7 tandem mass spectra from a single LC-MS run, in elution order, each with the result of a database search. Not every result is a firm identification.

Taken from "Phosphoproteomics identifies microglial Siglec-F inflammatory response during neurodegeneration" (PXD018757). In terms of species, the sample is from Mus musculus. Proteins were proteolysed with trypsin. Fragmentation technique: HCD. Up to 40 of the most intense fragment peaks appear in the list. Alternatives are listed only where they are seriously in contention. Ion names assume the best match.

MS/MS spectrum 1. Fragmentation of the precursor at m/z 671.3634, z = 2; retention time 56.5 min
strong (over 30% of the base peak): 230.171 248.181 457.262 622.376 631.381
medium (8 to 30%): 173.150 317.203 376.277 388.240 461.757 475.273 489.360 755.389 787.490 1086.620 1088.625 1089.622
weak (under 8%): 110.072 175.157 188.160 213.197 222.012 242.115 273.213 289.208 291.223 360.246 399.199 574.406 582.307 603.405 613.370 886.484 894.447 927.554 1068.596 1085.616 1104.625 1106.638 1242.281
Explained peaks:
376.277: y1
489.360: y2
603.405: y3
787.490: y5
317.203: b1
388.240: b2
927.554: y7-H3PO4
457.262: b3-H3PO4
755.389: b6-H3PO4
289.208: a1
360.246: a2
622.376: prec-H3PO4++
230.171: cleaved tag
Proposed peptide: [+229.1629]-SAS[+79.9663]PSNIK[+229.1629]
P(correct): 95%
Other possibilities: none found
Precursor error: +1.2 ppm
Backbone bonds with an ion: 6 of 7
Organism: Mus musculus

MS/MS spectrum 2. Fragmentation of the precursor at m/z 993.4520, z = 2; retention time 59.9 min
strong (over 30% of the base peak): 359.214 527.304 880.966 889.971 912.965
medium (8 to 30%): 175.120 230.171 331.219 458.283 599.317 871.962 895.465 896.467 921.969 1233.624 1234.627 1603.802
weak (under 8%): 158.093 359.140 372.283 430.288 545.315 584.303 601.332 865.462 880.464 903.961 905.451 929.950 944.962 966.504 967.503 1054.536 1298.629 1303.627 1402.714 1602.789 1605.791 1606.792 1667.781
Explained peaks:
175.120: y1
601.332: y5
359.214: b1
458.283: b2
545.315: b3
158.093: y1-NH3
584.303: y5-NH3
895.465: y8-CH4SO
966.504: y9-CH4SO
527.304: b3-H2O
331.219: a1
430.288: a2
359.140: int PNM[+15.9949]
230.171: cleaved tag
896.467: y8-CH4SO M+1
967.503: y9-CH4SO M+1
Proposed peptide: [+229.1629]-EVSPM[+15.9949]S[+79.9663]APNM[+15.9949]PSIER
P(correct): 60%
Other possibilities: [+229.1629]-EVS[+79.9663]PM[+15.9949]SAPNM[+15.9949]PSIER (30%)
The site of the modification is ambiguous.
Organism: Mus musculus

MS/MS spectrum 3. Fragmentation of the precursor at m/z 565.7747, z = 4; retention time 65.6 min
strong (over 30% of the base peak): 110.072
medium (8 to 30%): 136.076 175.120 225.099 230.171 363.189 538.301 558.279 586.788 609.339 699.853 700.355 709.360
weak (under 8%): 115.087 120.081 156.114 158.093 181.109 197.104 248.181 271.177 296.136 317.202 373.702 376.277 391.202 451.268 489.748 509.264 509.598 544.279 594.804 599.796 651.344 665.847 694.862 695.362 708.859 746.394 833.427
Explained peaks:
175.120: y1
451.268: y3
538.301: y4
609.339: y5
746.394: y6
373.702: y6++
833.427: y7
317.202: b1
158.093: y1-NH3
271.177: y2-NH3
489.748: b7-H3PO4++
558.279: b8-H3PO4++
708.859: b11-H3PO4++
197.104: int SH-CO
225.099: int SH
296.136: int SHA
110.072: immonium H
120.081: immonium F
136.076: immonium Y
230.171: cleaved tag
709.360: b11-H3PO4++ M+1
Proposed peptide: [+229.1629]-SFSSDRS[+79.9663]HTLSHASYLR
P(correct): 45%
Other possibilities: [+229.1629]-SFSS[+79.9663]DRSHTLSHASYLR (25%); [+229.1629]-SFS[+79.9663]SDRSHTLSHASYLR (20%)
The site of the modification is ambiguous.
Organism: Mus musculus

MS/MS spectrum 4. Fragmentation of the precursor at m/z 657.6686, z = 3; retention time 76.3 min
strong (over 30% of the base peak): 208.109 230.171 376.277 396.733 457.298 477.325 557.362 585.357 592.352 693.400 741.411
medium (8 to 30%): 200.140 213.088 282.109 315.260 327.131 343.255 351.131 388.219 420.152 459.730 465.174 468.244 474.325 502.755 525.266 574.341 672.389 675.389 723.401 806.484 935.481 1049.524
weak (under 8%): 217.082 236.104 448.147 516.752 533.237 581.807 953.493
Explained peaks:
376.277: y1
477.325: y2
592.352: y3
693.400: y4
806.484: y5
343.255: b1
457.298: b2
585.357: b3
672.389: b4
574.341: y3-H2O
675.389: y4-H2O
741.411: b5-H3PO4
953.493: b7-H3PO4
315.260: a1
557.362: a3
213.088: int PD
217.082: int TD
327.131: int PDN
230.171: cleaved tag
Proposed peptide: [+229.1629]-LNQSS[+79.9663]PDNLTDTK[+229.1629]
P(correct): 98%
Other possibilities: none found
Precursor error: +3.9 ppm
Backbone bonds with an ion: 9 of 12
Organism: Mus musculus

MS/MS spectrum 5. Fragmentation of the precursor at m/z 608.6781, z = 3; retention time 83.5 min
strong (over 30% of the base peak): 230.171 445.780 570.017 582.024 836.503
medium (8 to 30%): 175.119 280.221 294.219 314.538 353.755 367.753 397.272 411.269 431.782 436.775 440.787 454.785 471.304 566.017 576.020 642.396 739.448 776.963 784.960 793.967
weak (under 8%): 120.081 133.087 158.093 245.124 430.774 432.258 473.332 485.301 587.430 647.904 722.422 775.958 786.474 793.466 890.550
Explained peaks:
175.119: y1
432.258: y4
642.396: y6
739.448: y7
836.503: y8
587.430: b1
294.219: b1++
367.753: b2++
411.269: b3++
158.093: y1-NH3
245.124: y2-NH3
722.422: y7-NH3
890.550: b4-H3PO4
445.780: b4-H3PO4++
647.904: b8-H3PO4++
576.020: prec-H3PO4+++
120.081: immonium F
230.171: cleaved tag
Proposed peptide: [+229.1629]-K[+229.1629]FSS[+79.9663]PPPLAVSR
P(correct): 98%
Other possibilities: none found
Precursor error: +0.7 ppm
Backbone bonds with an ion: 8 of 11
Organism: Mus musculus

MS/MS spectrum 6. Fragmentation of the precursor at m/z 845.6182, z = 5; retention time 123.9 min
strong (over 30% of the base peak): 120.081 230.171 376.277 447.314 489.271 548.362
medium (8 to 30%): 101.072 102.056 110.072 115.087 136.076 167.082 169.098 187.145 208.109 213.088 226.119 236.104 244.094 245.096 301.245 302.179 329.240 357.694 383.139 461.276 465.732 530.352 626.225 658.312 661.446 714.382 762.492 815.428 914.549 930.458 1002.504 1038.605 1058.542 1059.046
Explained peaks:
376.277: y1
447.314: y2
548.362: y3
661.446: y4
762.492: y5
1038.605: y7
329.240: b1
489.271: b2
714.382: b4
815.428: b5
930.458: b6
1058.542: b15++
530.352: y3-H2O
301.245: a1
461.276: a2
226.119: int PQ
244.094: int EN
245.096: int PM[+15.9949]
101.072: immonium Q
102.056: immonium E
120.081: immonium F
230.171: cleaved tag
1059.046: b15++ M+1
Proposed peptide: [+229.1629]-VC[+57.0215]PQTDAENATDNK[+229.1629]LISESS[+79.9663]PM[+15.9949]NEFETLTAK[+229.1629]
P(correct): 60%
Other possibilities: [+229.1629]-VC[+57.0215]PQTDAENATDNK[+229.1629]LISES[+79.9663]SPM[+15.9949]NEFETLTAK[+229.1629] (15%); [+229.1629]-VC[+57.0215]PQTDAENATDNK[+229.1629]LIS[+79.9663]ESSPM[+15.9949]NEFETLTAK[+229.1629] (15%)
The site of the modification is ambiguous.
Organism: Mus musculus

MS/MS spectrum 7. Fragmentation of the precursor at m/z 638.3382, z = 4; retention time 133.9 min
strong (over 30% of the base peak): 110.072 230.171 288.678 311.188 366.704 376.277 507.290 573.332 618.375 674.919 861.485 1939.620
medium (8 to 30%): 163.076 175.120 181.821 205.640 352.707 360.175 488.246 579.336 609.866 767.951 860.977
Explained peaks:
376.277: y1
618.375: y9++
674.919: y10++
767.951: y12++
860.977: y14++
609.866: y9-NH3++
507.290: b3-H3PO4
366.704: b5-H3PO4++
488.246: b8-H3PO4++
110.072: immonium H
230.171: cleaved tag
Proposed peptide: [+229.1629]-AHS[+79.9663]PQGEGEIPLHRGEAVK[+229.1629]
P(correct): 90%
Other possibilities: none found
Precursor error: +3.1 ppm
Backbone bonds with an ion: 5 of 18
Organism: Mus musculus